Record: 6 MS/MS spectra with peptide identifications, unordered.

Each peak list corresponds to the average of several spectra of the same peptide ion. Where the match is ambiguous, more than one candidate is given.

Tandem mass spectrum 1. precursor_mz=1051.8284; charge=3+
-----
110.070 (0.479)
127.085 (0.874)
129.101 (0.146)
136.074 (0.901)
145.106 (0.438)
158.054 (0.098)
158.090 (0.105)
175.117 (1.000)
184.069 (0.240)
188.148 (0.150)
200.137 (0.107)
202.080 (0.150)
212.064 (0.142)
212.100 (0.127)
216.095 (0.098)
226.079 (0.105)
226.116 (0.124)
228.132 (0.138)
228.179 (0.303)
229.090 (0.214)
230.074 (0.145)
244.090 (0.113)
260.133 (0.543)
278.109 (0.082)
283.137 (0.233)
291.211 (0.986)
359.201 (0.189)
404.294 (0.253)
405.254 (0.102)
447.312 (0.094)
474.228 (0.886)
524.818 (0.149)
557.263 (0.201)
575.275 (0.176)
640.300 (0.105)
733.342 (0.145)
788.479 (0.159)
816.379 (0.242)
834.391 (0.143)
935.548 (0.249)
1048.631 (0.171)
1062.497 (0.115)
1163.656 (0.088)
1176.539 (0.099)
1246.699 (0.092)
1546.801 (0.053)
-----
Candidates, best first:
1. [iTRAQ4plex]-DVDTTGTLDNYGM[Oxidation]GNEM[Oxidation]DIFNNLK[iTRAQ4plex]R [almost certain]
Ion assignments: 136.074 (Y immonium) | 145.106 (tag ion) | 158.090 (y1-NH3) | 175.117 (y1) | 200.137 (NL-CO internal) | 202.080 (DN-CO internal) | 216.095 (NE-CO internal) | 226.079 (NE-H2O internal) | 228.132 (NL internal) | 229.090 (NN internal) | 230.074 (DN internal) | 244.090 (NE internal) | 260.133 (b1) | 278.109 (NY internal) | 359.201 (b2) | 447.312 (y2) | 474.228 (b3) | 524.818 (y7 2+) | 557.263 (b4-H2O) | 575.275 (b4) | 733.342 (b6) | 788.479 (y5) | 816.379 (b7-H2O) | 834.391 (b7) | 935.548 (y6) | 1048.631 (y7) | 1062.497 (b9) | 1163.656 (y8) | 1176.539 (b10) | 1246.699 (y9-CH4SO) | 1546.801 (y12-CH4SO)

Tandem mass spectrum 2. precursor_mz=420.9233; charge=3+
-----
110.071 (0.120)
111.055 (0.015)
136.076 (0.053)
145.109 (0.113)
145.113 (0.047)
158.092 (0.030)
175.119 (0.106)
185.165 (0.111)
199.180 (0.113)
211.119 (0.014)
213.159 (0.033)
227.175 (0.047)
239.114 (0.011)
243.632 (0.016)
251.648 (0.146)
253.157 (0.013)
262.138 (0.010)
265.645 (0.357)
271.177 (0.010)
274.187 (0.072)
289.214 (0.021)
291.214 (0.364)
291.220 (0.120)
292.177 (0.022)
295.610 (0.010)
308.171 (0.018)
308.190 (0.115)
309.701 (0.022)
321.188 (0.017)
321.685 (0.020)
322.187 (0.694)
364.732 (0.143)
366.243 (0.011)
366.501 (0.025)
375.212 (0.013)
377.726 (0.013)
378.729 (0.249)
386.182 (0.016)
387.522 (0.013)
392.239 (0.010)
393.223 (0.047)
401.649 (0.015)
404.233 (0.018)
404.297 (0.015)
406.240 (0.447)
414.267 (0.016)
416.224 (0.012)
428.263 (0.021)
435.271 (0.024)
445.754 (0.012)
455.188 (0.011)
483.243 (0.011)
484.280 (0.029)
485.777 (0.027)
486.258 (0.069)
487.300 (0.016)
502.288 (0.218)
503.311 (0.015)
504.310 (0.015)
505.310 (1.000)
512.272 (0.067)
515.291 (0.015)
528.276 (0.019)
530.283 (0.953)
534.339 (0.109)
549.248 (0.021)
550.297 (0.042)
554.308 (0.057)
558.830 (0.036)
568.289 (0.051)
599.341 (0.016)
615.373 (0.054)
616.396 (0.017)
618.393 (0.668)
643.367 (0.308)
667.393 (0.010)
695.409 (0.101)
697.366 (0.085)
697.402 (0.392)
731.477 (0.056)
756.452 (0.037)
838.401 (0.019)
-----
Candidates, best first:
1. [iTRAQ4plex]-FTHLLVDK[iTRAQ4plex] [almost certain]
Ion assignments: 110.071 (H immonium) | 145.109 (tag ion) | 185.165 (LV-CO internal) | 199.180 (LL-CO internal) | 211.119 (TH-CO internal) | 213.159 (LV internal) | 227.175 (LL internal) | 239.114 (TH internal) | 253.157 (y3 2+) | 265.645 (b3 2+) | 274.187 (y1-NH3) | 291.214 (y1) | 292.177 (b1) | 309.701 (y4 2+) | 322.187 (b4 2+) | 366.243 (y5 2+) | 375.212 (b2-H2O) | 378.729 (b5 2+) | 393.223 (b2) | 406.240 (y2) | 428.263 (b6 2+) | 485.777 (b7 2+) | 487.300 (y3-H2O) | 502.288 (a3) | 505.310 (y3) | 512.272 (b3-H2O) | 530.283 (b3) | 615.373 (a4) | 618.393 (y4) | 643.367 (b4) | 731.477 (y5) | 756.452 (b5)

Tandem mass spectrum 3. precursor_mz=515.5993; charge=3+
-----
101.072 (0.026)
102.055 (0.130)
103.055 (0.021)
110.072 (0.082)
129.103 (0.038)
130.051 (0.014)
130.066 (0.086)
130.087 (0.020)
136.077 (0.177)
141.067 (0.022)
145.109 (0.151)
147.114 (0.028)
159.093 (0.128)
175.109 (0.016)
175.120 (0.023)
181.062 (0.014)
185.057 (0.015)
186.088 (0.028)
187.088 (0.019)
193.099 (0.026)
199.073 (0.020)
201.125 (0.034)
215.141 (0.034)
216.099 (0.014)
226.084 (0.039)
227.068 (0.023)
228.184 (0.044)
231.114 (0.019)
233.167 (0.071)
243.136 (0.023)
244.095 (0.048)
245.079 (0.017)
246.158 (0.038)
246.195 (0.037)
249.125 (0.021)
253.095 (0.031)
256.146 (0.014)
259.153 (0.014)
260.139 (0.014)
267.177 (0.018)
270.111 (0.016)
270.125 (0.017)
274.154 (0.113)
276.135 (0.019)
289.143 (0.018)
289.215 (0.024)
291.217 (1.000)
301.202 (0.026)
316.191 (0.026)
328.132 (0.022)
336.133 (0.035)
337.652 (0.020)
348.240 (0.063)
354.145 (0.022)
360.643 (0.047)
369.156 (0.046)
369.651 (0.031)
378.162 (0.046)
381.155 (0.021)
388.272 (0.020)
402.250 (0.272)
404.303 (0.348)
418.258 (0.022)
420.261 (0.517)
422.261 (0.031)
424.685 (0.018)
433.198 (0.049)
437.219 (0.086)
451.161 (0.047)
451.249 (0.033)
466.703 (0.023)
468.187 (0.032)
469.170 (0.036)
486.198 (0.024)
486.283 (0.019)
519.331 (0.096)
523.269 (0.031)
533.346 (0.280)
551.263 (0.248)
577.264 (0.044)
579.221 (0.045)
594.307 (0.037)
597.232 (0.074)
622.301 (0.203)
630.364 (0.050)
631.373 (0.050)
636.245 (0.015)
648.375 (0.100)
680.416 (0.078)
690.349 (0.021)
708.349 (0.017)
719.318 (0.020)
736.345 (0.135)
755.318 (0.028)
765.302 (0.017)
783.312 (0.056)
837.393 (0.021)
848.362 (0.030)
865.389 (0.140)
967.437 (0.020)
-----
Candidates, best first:
1. [iTRAQ4plex]-EYNANEFIEK[iTRAQ4plex] [almost certain]
Ion assignments: 102.055 (E immonium) | 136.077 (Y immonium) | 145.109 (tag ion) | 186.088 (NA internal) | 215.141 (IE-CO internal) | 216.099 (NE-CO internal) | 226.084 (NE-H2O internal) | 243.136 (IE internal) | 244.095 (NE internal) | 246.158 (a1) | 267.177 (y3 2+) | 274.154 (b1) | 291.217 (y1) | 402.250 (y2-H2O) | 420.261 (y2) | 437.219 (b2) | 523.269 (a3) | 533.346 (y3) | 551.263 (b3) | 594.307 (a4) | 622.301 (b4) | 680.416 (y4) | 708.349 (a5) | 719.318 (b5-NH3) | 736.345 (b5) | 837.393 (a6) | 848.362 (b6-NH3) | 865.389 (b6)

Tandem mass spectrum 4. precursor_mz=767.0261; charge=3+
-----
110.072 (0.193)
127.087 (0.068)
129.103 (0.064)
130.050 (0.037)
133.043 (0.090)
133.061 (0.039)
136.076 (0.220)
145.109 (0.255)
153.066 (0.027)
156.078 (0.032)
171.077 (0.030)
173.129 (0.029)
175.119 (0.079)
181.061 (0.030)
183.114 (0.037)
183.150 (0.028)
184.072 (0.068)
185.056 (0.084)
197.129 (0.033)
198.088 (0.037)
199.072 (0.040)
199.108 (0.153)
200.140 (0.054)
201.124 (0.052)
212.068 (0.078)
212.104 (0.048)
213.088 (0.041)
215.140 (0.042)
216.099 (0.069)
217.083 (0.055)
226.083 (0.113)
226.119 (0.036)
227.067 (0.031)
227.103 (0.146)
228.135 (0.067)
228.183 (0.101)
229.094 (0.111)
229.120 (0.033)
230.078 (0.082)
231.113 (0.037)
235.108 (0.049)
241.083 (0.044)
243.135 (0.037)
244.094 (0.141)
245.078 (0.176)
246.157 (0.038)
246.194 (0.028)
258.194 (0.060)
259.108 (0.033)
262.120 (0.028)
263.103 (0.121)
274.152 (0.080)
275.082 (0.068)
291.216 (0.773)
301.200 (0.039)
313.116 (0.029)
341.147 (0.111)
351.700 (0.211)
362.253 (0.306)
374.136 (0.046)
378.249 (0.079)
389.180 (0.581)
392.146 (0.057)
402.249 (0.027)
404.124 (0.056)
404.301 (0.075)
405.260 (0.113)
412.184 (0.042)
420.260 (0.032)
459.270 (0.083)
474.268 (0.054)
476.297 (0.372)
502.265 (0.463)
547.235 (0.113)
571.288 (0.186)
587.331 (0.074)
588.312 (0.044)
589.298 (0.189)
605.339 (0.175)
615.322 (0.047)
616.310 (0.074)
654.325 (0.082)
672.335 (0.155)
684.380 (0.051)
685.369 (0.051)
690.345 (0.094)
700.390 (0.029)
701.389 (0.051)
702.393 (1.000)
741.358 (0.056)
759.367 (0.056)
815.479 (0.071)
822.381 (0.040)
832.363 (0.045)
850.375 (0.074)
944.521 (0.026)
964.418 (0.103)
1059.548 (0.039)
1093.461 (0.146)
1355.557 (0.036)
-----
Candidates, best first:
1. [iTRAQ4plex]-EDISTC[Carbamidomethyl]NEFDELPENAK[iTRAQ4plex] [almost certain]
Ion assignments: 133.043 (C(cam) immonium) | 145.109 (tag ion) | 173.129 (IS-CO internal) | 183.114 (IS-H2O internal) | 199.108 (PE-CO internal) | 201.124 (IS internal) | 215.140 (EL-CO internal) | 216.099 (NE-CO internal) | 217.083 (DE-CO internal) | 226.083 (NE-H2O internal) | 227.067 (DE-H2O internal) | 227.103 (PE internal) | 229.120 (DI internal) | 235.108 (FD-CO internal) | 243.135 (EL internal) | 244.094 (NE internal) | 245.078 (DE internal) | 246.157 (a1) | 263.103 (FD internal) | 274.152 (b1) | 275.082 (C[Carbamidomethyl]N internal) | 291.216 (y1) | 341.147 (PEN internal) | 351.700 (y5 2+) | 362.253 (y2) | 374.136 (EFD-H2O internal) | 389.180 (b2) | 392.146 (EFD internal) | 404.124 (C[Carbamidomethyl]NE internal) | 412.184 (PENA internal) | 459.270 (y3-NH3) | 474.268 (a3) | 476.297 (y3) | 502.265 (b3) | 571.288 (b4-H2O) | 587.331 (y4-H2O) | 588.312 (y4-NH3) | 589.298 (b4) | 605.339 (y4) | 672.335 (b5-H2O) | 684.380 (y5-H2O) | 685.369 (y5-NH3) | 690.345 (b5) | 702.393 (y5) | 815.479 (y6) | 822.381 (a6) | 832.363 (b6-H2O) | 850.375 (b6) | 944.521 (y7) | 964.418 (b7) | 1059.548 (y8) | 1093.461 (b8) | 1355.557 (b10)

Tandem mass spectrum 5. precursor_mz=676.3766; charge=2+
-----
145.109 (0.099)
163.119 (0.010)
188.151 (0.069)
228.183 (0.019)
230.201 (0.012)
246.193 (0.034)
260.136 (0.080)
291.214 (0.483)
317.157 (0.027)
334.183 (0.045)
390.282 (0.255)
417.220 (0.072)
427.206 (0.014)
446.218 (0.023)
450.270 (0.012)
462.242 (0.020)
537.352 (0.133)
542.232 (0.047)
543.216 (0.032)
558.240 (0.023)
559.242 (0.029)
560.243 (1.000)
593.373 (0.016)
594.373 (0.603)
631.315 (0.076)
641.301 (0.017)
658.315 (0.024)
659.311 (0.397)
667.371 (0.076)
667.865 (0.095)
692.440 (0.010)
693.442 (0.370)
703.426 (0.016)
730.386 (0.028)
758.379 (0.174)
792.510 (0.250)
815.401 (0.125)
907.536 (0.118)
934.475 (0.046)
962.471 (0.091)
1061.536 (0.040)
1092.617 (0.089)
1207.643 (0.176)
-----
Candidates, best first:
1. [iTRAQ4plex]-DGQDVVGFVK[iTRAQ4plex] [almost certain]
Ion assignments: 145.109 (tag ion) | 260.136 (b1) | 291.214 (y1) | 317.157 (b2) | 390.282 (y2) | 417.220 (a3) | 427.206 (b3-H2O) | 537.352 (y3) | 542.232 (b4-H2O) | 543.216 (b4-NH3) | 560.243 (b4) | 594.373 (y4) | 631.315 (a5) | 641.301 (b5-H2O) | 659.311 (b5) | 667.371 (precursor-H2O 2+) | 667.865 (precursor-NH3 2+) | 693.442 (y5) | 730.386 (a6) | 758.379 (b6) | 792.510 (y6) | 815.401 (b7) | 907.536 (y7) | 934.475 (a8) | 962.471 (b8) | 1061.536 (b9) | 1092.617 (y9)

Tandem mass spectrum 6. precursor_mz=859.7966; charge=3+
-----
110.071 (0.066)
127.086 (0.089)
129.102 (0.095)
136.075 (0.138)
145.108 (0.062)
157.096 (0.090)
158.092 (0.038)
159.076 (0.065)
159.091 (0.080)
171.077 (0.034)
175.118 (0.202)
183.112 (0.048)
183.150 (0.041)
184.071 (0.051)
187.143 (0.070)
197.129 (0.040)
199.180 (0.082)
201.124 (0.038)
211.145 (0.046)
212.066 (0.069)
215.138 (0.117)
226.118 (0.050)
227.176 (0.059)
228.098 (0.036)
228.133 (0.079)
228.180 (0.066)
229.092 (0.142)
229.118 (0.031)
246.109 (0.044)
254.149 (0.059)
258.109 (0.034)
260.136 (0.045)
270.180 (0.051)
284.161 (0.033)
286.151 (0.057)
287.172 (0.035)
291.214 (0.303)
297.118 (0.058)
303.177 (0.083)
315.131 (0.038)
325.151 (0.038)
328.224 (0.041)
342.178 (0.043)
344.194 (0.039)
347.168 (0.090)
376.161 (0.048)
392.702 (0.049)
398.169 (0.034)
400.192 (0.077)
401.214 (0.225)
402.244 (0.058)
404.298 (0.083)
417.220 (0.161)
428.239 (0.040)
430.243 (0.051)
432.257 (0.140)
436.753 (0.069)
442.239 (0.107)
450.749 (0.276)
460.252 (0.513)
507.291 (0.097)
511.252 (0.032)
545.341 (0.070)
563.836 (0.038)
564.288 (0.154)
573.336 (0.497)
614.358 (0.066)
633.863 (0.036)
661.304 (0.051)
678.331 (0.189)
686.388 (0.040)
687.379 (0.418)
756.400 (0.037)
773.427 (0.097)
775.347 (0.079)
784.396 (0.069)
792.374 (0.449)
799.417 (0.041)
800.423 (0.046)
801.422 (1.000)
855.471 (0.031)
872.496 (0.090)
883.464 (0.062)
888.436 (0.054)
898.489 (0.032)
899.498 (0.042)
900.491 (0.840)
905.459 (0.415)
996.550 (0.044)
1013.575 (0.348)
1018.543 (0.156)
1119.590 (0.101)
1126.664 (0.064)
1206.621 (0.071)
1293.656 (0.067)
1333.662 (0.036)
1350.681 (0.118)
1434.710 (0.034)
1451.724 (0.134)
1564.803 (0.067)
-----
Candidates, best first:
1. [iTRAQ4plex]-DSLINNVIITGSSTLLNNFNQR [almost certain]
Ion assignments: 145.108 (tag ion) | 158.092 (y1-NH3) | 159.076 (TG internal) | 175.118 (y1) | 183.112 (SL-H2O internal) | 187.143 (IT-CO internal) | 197.129 (IT-H2O internal) | 199.180 (LI-CO internal) | 201.124 (SL internal) | 215.138 (IT internal) | 227.176 (LI internal) | 228.098 (TGS-H2O internal) | 228.133 (IN internal) | 229.092 (NN internal) | 246.109 (TGS internal) | 260.136 (b1) | 286.151 (y2-NH3) | 303.177 (y2) | 328.224 (IIT internal) | 342.178 (INN internal) | 347.168 (b2) | 376.161 (NNF internal) | 400.192 (y3-NH3) | 417.220 (y3) | 432.257 (a3) | 442.239 (b3-H2O) | 460.252 (b3) | 545.341 (a4) | 564.288 (y4) | 573.336 (b4) | 661.304 (y5-NH3) | 678.331 (y5) | 687.379 (b5) | 773.427 (a6) | 775.347 (y6-NH3) | 784.396 (b6-NH3) | 792.374 (y6) | 801.422 (b6) | 872.496 (a7) | 883.464 (b7-NH3) | 888.436 (y7-NH3) | 900.491 (b7) | 905.459 (y7) | 996.550 (b8-NH3) | 1013.575 (b8) | 1018.543 (y8) | 1119.590 (y9) | 1126.664 (b9) | 1206.621 (y10) | 1293.656 (y11) | 1350.681 (y12) | 1451.724 (y13) | 1564.803 (y14)

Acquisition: Taxonomy: Plasmodium falciparum. Tandem mass spectra were obtained by HCD.